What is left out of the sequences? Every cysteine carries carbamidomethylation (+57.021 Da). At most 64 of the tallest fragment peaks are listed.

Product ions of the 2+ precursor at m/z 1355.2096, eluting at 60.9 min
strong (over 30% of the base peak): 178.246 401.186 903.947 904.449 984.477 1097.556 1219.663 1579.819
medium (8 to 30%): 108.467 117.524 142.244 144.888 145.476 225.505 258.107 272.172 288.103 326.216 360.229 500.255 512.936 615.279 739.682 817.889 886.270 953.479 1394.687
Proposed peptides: no confident match
Measured neutral mass: 2708.405 Da

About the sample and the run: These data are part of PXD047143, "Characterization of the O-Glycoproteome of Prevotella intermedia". The sample was obtained from Prevotella intermedia ATCC 25611 = DSM 20706. Sample conditions: strain: ATCC 25611. The proteins were cleaved with trypsin. Spectra were acquired on Orbitrap Fusion Lumos.